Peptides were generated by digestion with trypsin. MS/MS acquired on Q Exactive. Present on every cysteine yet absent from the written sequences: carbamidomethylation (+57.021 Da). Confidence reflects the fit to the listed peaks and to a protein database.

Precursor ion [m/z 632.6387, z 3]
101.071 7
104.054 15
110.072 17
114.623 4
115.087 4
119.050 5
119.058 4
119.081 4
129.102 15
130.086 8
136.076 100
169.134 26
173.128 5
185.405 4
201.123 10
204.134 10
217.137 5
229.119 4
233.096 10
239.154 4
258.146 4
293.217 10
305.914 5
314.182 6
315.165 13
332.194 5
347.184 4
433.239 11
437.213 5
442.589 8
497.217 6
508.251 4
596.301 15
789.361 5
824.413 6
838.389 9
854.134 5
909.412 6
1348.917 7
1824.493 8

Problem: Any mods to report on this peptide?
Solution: The answer is no.

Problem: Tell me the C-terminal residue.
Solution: Lysine, i.e. K.

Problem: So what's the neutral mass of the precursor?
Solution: 1894.894 Da [(m/z − 1.00728) × 3].

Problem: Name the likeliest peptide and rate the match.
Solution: MEVHLNNAYDLYTQGK (99%)

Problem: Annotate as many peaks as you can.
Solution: imm. Q (101.07); imm. M (104.05); imm. H (110.07); y1-H2O (129.10); y1-NH3 (130.09); imm. Y (136.08); internal-EV-CO (201.12); y2 (204.13); internal-EV (229.12); a2 (233.10); y3-H2O (314.18); y3-NH3 (315.17); y3 (332.19); y4 (433.24); b4 (497.22); y5 (596.30); y7 (824.41); b7 (838.39); b8 (909.41)

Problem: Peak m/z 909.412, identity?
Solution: m/z 909.412 is assigned as b8, that is, the first 8 residues (MEVHLNNA), charge 1+.

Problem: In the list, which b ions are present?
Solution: b4, b7 and b8.

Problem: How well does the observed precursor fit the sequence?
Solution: Computed m/z 632.6367, giving +3.1 ppm error.

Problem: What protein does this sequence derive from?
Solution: FTR1 family protein (HMPREF9195_02241, A0AA87NKS6, Treponema medium), residues 47 to 62.